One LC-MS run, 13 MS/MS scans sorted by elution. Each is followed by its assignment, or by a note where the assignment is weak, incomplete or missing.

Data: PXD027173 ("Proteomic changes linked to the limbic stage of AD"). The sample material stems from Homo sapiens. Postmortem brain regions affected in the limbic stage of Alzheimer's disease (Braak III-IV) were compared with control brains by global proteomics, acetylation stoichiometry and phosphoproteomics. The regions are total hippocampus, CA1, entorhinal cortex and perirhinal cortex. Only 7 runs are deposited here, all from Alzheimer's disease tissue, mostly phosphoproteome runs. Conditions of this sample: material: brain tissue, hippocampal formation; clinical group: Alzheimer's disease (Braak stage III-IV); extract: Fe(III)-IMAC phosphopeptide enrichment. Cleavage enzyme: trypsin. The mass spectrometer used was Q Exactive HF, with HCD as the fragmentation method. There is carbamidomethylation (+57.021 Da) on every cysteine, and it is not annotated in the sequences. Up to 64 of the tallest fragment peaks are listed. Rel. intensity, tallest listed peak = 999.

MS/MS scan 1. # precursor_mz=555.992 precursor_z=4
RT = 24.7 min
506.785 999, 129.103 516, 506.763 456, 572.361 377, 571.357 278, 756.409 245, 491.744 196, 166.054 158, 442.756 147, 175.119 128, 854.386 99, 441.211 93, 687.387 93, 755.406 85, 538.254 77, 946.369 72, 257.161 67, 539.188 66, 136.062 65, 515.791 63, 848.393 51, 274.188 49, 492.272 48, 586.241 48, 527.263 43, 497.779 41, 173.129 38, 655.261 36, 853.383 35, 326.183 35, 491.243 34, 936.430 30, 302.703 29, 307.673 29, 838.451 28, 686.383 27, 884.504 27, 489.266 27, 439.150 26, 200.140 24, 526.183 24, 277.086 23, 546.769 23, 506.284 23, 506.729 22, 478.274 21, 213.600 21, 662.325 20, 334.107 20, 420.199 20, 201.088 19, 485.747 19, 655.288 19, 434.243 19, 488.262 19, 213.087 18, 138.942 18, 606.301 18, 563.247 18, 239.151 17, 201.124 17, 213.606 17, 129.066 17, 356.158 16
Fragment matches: y1 at 175.119; b7^2 at 356.158; y9-98^2 at 485.747; y10^2 at 563.247; y12-98^2 at 606.301; y12^2 at 655.288; b19-18^2 at 946.369
Best match: HSTPSNSSNPSGPPSPNS[+79.9663]PHR, 0.55; else HSTPSNSSNPSGPPS[+79.9663]PNSPHR, 0.35

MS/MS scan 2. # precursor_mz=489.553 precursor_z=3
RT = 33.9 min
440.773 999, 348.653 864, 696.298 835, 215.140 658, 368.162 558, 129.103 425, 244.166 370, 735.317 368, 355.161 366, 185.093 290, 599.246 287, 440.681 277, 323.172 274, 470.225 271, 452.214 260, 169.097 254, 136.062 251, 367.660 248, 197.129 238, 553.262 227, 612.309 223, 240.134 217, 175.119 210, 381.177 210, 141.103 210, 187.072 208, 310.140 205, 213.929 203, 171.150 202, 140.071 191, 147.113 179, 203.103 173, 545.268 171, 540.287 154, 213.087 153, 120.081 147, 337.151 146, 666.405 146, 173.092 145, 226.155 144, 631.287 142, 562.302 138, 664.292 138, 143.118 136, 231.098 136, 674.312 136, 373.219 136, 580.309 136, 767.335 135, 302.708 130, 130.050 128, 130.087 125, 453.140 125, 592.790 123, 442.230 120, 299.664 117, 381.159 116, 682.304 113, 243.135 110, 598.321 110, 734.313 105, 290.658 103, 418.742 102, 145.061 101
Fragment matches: y1-18 at 129.103; y1-17 at 130.087; y1 at 147.113; a2 at 203.103; b2-18 at 213.087; y2-18 at 226.155; b2 at 231.098; internal PAA at 240.134; y2 at 244.166; y6-98^2 at 299.664; b3-18 at 310.140; y6^2 at 348.653; b4-18 at 381.177; a5 at 442.230; b5-18 at 452.214; internal PSST[+79.9663] at 453.140; b5 at 470.225; b6-18 at 553.262; y6-98 at 598.321; y5 at 599.246; b7-18 at 682.304; y6 at 696.298; y7 at 767.335
Best match: ETPAATEAPSST[+79.9663]PK, 0.45; else ETPAATEAPS[+79.9663]STPK, 0.30; else ETPAATEAPSS[+79.9663]TPK, 0.25

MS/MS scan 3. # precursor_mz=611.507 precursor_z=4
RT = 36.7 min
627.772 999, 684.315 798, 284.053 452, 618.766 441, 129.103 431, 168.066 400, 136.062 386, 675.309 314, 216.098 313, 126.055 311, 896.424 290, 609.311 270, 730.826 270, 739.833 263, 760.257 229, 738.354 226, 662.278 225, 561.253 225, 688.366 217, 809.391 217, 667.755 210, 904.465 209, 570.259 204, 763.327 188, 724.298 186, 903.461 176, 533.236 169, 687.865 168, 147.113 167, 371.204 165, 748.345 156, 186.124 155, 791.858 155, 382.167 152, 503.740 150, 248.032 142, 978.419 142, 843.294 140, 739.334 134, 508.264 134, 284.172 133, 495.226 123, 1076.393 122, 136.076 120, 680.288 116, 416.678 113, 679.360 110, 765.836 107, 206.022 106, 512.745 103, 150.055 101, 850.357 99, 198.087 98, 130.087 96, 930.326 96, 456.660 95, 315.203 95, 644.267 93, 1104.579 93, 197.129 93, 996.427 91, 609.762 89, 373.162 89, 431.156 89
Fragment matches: y1-18 at 129.103; y1-17 at 130.087; imm(Y) at 136.076; y1 at 147.113; b2 at 186.124; internal SQ-18 at 198.087; internal SQ at 216.098; y2 at 284.172; y3 at 371.204; b7-98^2 at 382.167; b7^2 at 431.156; y9-18^2 at 503.740; y4 at 508.264; y9^2 at 512.745; b5-98 at 533.236; y10-18^2 at 561.253; y10^2 at 570.259; y5 at 609.311; y11-18^2 at 618.766; y11^2 at 627.772; b6-98 at 662.278; y12-18^2 at 675.309; y12^2 at 684.315; y6 at 738.354; y13-18^2 at 739.334; y13-17^2 at 739.833; y13^2 at 748.345; b6 at 760.257; b7-98 at 763.327; y14^2 at 791.858; y7 at 809.391; b7-18 at 843.294; b8-98 at 850.357; y8 at 896.424; b8-18 at 930.326; b9-98 at 978.419; b9 at 1076.393
Best match: GKDS[+79.9663]YETSQLDDQSAETHSHK, 0.99
Formula: C96H148N29O44P; Share of listed intensity explained: 64%

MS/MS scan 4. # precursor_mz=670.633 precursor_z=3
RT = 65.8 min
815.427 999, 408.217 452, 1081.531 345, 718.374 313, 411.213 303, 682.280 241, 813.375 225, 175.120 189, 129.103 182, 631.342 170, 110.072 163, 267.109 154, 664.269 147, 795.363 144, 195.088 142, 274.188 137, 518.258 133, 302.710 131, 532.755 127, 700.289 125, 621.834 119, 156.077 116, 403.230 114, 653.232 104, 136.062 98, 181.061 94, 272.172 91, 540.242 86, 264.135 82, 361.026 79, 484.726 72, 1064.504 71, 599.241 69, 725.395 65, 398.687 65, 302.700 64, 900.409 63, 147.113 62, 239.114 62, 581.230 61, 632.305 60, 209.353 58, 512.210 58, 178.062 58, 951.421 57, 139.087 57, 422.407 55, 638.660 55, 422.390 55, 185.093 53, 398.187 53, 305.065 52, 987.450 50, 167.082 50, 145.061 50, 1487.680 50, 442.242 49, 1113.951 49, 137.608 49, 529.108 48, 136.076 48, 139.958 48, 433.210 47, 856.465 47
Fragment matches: imm(H) at 110.072; internal PS-18 at 167.082; y1 at 175.120; internal PS at 185.093; b2 at 195.088; y2 at 274.188; b8-18^2 at 398.187; y3 at 403.230; y7^2 at 408.217; b5 at 512.210; y4 at 518.258; b6-18 at 581.230; b6 at 599.241; y5 at 631.342; b7-18 at 682.280; b7 at 700.289; y6 at 718.374; b8-18 at 795.363; b8 at 813.375; y7 at 815.427; b9 at 900.409
Best match: GHSETSTLSS[+79.9663]QPSIDEVR, 0.90; else GHSETSTLS[+79.9663]SQPSIDEVR, 0.10
Formula: C78H129N24O36P; Share of listed intensity explained: 51%; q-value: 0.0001

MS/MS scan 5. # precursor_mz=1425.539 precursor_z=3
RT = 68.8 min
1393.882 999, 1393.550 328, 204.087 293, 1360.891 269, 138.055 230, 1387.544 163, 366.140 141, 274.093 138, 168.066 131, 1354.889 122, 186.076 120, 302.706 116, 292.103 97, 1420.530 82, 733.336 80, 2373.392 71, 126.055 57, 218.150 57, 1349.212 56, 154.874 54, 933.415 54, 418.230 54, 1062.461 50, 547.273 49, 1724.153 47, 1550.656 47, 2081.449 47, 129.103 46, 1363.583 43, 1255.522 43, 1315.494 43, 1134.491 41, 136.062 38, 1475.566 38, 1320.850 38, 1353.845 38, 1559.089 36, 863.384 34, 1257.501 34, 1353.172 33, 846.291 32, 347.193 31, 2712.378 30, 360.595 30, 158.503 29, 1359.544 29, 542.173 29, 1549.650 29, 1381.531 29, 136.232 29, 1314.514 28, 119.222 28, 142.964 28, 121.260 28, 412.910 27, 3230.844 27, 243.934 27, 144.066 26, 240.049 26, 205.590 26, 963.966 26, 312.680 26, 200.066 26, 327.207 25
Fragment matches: y1-18 at 129.103; y2 at 218.150; y3 at 347.193; y4 at 418.230; y5 at 547.273; y7 at 733.336; y9 at 933.415; y10 at 1062.461; y13 at 1363.583; y25-18^2 at 1393.550; y15 at 1549.650; y15 isotope at 1550.656
Best match: S[+79.9663]DQAEEGGSEKEGSS[+79.9663]EKEEGEQEEGETEAEAEGEEAEAK, 0.15; else S[+79.9663]DQAEEGGSEKEGS[+79.9663]SEKEEGEQEEGETEAEAEGEEAEAK, 0.15; else S[+79.9663]DQAEEGGS[+79.9663]EKEGSSEKEEGEQEEGETEAEAEGEEAEAK, 0.10; else SDQAEEGGS[+79.9663]EKEGSS[+79.9663]EKEEGEQEEGETEAEAEGEEAEAK, 0.05; else none of these, 0.55

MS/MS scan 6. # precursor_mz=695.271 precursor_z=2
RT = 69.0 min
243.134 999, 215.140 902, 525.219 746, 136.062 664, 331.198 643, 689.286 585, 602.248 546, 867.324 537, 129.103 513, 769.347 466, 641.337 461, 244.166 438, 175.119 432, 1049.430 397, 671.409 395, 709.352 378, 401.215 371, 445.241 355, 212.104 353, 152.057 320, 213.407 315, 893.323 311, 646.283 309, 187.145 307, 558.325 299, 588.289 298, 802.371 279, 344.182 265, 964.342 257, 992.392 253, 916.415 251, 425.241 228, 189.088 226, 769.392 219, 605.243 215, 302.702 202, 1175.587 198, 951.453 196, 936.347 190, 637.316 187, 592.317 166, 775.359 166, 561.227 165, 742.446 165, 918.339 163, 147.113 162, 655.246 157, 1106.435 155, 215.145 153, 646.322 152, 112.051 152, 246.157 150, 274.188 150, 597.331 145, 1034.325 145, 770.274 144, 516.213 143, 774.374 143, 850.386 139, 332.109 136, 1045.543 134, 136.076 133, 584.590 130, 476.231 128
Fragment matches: y1 at 175.119; a2 at 215.140; b2 at 243.134; y3 at 401.215; b4-98 at 425.241; y9-98^2 at 525.219; b6-98 at 637.316; p-98^2 at 646.283; y5 at 655.246; y7-98 at 769.347; y6 at 770.274; y7 at 867.324; y8-98 at 936.347; y8 at 1034.325; y9-98 at 1049.430
Best match: LEIS[+79.9663]PDSS[+79.9663]PER, 0.80; else LEIS[+79.9663]PDS[+79.9663]SPER, 0.15

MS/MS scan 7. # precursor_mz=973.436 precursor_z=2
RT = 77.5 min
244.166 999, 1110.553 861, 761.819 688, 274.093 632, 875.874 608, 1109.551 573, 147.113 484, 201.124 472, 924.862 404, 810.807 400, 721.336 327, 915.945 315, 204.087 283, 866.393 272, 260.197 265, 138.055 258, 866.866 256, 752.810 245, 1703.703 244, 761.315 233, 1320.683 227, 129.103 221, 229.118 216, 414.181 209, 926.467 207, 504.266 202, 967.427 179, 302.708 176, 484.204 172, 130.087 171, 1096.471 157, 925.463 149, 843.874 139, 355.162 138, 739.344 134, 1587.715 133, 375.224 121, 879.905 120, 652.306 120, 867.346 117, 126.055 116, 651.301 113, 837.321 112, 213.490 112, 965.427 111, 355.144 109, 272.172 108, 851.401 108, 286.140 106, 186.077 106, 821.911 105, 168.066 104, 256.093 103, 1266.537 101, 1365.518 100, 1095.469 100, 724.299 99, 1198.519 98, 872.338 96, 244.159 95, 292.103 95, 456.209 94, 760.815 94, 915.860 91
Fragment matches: y1-18 at 129.103; y1-17 at 130.087; y1 at 147.113; y2 at 244.166; b4-18 at 355.144; b8-98 at 739.344; b8 at 837.321; y9 at 925.463; y11 at 1109.551
Best match: MGPSSS[+79.9663]PIPSPSPSPTDPK, 0.45; else MGPSS[+79.9663]SPIPSPSPSPTDPK, 0.05; else none of these, 0.50

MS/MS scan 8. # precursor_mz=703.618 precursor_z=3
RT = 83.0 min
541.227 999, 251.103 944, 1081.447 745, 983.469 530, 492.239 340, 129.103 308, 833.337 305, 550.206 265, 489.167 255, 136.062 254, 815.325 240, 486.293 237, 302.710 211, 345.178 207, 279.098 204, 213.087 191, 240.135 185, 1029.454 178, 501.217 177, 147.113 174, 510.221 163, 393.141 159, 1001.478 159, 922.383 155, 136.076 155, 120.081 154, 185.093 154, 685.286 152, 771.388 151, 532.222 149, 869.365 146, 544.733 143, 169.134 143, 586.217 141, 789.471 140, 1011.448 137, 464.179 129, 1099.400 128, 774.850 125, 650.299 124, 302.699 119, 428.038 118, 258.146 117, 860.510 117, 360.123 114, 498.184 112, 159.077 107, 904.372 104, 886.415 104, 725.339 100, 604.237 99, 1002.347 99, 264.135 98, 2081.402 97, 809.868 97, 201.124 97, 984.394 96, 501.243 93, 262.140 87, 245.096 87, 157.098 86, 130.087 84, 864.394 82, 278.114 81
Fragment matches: y1-18 at 129.103; y1-17 at 130.087; imm(Y) at 136.076; y1 at 147.113; a2 at 251.103; y2 at 262.140; b2 at 279.098; b3 at 393.141; b4 at 464.179; y9-98^2 at 501.217; y10-98^2 at 544.733; y9^2 at 550.206; b6-18 at 604.237; y16-98^2 at 809.868; y8-98 at 904.372; y8 at 1002.347; y9 at 1099.400
Best match: DYNASASTISPPSS[+79.9663]MEEDK, 0.55; else DYNASASTISPPS[+79.9663]SMEEDK, 0.35; else none of these, 0.10

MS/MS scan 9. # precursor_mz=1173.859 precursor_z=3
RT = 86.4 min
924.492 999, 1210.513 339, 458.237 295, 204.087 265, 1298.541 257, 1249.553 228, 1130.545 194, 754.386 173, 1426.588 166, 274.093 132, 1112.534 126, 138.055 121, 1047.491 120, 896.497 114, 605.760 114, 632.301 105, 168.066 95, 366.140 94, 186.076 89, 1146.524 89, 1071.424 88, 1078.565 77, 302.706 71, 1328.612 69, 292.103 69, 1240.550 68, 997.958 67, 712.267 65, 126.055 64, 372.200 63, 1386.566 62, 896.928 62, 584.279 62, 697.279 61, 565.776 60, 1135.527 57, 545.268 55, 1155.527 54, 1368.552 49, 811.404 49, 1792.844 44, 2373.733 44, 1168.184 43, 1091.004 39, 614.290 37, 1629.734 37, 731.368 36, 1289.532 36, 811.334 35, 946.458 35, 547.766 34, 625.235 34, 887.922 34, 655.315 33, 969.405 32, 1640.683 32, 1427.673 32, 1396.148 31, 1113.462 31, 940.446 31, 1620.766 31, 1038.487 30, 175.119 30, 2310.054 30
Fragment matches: y1 at 175.119; b4 at 372.200; y4 at 458.237; b6 at 584.279; y12^2 at 605.760; y6-98 at 614.290; y5 at 625.235; b7 at 655.315; y6 at 712.267; b8 at 754.386; y7 at 811.334; b9 at 811.404; b20-18^2 at 887.922; a10 at 896.497; b20^2 at 896.928; b10 at 924.492; b21^2 at 940.446; y9 at 969.405; b22^2 at 997.958; b23-18^2 at 1038.487; b23^2 at 1047.491; b12 at 1078.565; b24^2 at 1091.004; y12-98 at 1112.534; y11 at 1113.462; b25-18^2 at 1146.524; b25^2 at 1155.527; p-17^3 at 1168.184; y12 at 1210.513; y27-98^2 at 1249.553; y27-18^2 at 1289.532; y27^2 at 1298.541; y14-98 at 1328.612; b31-17^2 at 1396.148; y14 at 1426.588; y15-98 at 1427.673; b18 at 1620.766; y17-98 at 1629.734; y16 at 1640.683; b20 at 1792.844; b25 at 2310.054
Best match: SAGRPDAVGLPGPGGSEDTASDVSEPSGSAVSS[+79.9663]PGER, 0.35; else SAGRPDAVGLPGPGGSEDTASDVSEPSGS[+79.9663]AVSSPGER, 0.30; else SAGRPDAVGLPGPGGSEDTASDVSEPS[+79.9663]GSAVSSPGER, 0.20; else SAGRPDAVGLPGPGGSEDTASDVSEPSGSAVS[+79.9663]SPGER, 0.15

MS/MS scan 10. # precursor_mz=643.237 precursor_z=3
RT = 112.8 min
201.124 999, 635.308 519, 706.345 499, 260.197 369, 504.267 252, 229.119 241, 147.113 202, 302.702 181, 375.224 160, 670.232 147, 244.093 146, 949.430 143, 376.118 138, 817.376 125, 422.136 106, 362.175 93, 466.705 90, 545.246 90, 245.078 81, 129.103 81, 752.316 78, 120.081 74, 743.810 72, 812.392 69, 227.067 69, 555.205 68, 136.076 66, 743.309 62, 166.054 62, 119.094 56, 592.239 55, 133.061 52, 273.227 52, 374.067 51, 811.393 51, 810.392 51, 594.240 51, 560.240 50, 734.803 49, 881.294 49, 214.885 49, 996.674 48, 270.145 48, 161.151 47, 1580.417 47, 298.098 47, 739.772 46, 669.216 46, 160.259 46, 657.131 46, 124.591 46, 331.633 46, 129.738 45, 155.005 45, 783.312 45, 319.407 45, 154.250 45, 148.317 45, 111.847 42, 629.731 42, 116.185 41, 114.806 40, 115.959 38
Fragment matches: y1-18 at 129.103; y1 at 147.113; a2 at 201.124; internal ED-18 at 227.067; b2 at 229.119; internal DQ at 244.093; internal ED at 245.078; y2 at 260.197; y3 at 375.224; internal MED at 376.118; y8-17^2 at 466.705; y4 at 504.267; y5 at 635.308; y6 at 706.345; y7-17 at 817.376; b8-98 at 881.294; y8 at 949.430
Best match: DIGS[+79.9663]ES[+79.9663]TEDQAMEDIK, 0.45; else DIGS[+79.9663]EST[+79.9663]EDQAMEDIK, 0.30; else DIGSES[+79.9663]T[+79.9663]EDQAMEDIK, 0.20

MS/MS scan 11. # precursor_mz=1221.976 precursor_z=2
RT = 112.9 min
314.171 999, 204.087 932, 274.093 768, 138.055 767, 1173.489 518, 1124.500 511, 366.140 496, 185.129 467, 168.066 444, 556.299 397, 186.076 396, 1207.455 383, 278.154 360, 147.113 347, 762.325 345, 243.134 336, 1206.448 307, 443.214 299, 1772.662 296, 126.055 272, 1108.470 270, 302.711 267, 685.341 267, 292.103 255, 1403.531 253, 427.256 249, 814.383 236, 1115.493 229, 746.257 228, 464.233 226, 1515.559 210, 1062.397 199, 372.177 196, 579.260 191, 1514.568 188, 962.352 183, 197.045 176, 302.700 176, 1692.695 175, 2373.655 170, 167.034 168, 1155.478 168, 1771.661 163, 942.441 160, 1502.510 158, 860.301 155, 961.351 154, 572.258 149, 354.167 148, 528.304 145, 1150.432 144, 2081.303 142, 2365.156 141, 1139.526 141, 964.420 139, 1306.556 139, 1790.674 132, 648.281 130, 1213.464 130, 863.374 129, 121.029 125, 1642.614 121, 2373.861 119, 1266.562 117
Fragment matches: y1 at 147.113; b2 at 185.129; y2 at 278.154; b3 at 314.171; internal ELE-18 at 354.167; internal ELE at 372.177; b4 at 427.256; internal AELE at 443.214; y3 at 464.233; a5 at 528.304; b5 at 556.299; y4 at 579.260; y5-98 at 648.281; b6 at 685.341; y5 at 746.257; y6-98 at 762.325; b7 at 814.383; y6 at 860.301; y7-98 at 863.374; b8 at 942.441; y7 at 961.351; y7 isotope at 962.352; y8-98 at 964.420; y8 at 1062.397; y10-98 at 1108.470; b10-98 at 1139.526; y10 at 1206.448; y10 isotope at 1207.455; p-17^2 at 1213.464; y12-98 at 1403.531
Best match: IAELEEEQS[+79.9663]QGSTTNS[+79.9663]DWMK, 0.99
Formula: C94H149N25O45P2S; Share of listed intensity explained: 45%; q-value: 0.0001

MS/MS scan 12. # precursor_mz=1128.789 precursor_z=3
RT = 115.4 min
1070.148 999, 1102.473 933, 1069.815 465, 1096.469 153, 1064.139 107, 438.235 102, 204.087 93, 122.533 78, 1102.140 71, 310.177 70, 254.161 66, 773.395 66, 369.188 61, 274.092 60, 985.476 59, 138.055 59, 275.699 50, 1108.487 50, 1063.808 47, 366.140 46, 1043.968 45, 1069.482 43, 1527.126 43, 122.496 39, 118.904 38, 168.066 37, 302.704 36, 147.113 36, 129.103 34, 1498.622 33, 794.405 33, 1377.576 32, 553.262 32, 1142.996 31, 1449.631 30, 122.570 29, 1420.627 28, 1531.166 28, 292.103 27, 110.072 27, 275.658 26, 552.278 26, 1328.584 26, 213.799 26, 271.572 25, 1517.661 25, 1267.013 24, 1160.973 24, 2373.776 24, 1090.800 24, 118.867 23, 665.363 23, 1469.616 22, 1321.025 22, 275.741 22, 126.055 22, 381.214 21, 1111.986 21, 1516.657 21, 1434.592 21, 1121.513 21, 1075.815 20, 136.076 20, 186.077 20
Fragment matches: imm(H) at 110.072; y1-18 at 129.103; imm(Y) at 136.076; y1 at 147.113; b2 at 254.161; y2 at 310.177; b3 at 369.188; y3 at 381.214; y4 at 438.235; y5 at 552.278; y6 at 665.363; b6 at 773.395; y7 at 794.405; b8 at 985.476; y10-98 at 1121.513; b13 at 1516.657; b13 isotope at 1517.661
Best match: RPDIQYPDATDEDITS[+79.9663]HMES[+79.9663]EELNGAYK, 0.50; else RPDIQYPDATDEDIT[+79.9663]SHMES[+79.9663]EELNGAYK, 0.20; else RPDIQYPDATDEDIT[+79.9663]S[+79.9663]HMESEELNGAYK, 0.05; else RPDIQYPDAT[+79.9663]DEDITSHMES[+79.9663]EELNGAYK, 0.05; else none of these, 0.20

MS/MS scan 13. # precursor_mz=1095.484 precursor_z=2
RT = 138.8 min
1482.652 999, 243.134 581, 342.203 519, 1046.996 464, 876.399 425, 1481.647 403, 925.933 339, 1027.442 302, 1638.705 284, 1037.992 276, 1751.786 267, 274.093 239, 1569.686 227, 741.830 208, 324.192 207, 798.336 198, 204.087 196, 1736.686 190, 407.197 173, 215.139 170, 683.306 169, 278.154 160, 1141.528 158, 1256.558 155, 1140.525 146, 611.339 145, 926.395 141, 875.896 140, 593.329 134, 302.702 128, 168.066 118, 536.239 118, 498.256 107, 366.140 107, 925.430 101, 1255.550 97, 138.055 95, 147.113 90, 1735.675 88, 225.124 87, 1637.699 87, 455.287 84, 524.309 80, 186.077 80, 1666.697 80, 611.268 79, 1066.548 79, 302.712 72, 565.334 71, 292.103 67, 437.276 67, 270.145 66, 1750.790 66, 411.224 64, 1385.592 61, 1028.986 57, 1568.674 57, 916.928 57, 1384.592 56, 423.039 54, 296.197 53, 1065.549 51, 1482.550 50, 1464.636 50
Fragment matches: y1 at 147.113; a2 at 215.139; b2-18 at 225.124; b2 at 243.134; y2 at 278.154; b3-18 at 324.192; b3 at 342.203; y3 at 407.197; b4-18 at 437.276; b4 at 455.287; b5-98 at 524.309; y4 at 536.239; b6-98 at 611.339; y5 at 683.306; y6 at 798.336; y15-98^2 at 875.896; y16-98^2 at 925.430; y7 at 926.395; y8 at 1027.442; b10-98 at 1065.549; y9 at 1140.525; y9 isotope at 1141.528; y10 at 1255.550; y11 at 1384.592; y11 isotope at 1385.592; y12 at 1481.647; y13 at 1568.674; b14-17 at 1637.699; y14 at 1735.675; y15-98 at 1750.790
Best match: ELVLS[+79.9663]SPEDLTQDFEEMK, 0.75; else ELVLSS[+79.9663]PEDLTQDFEEMK, 0.20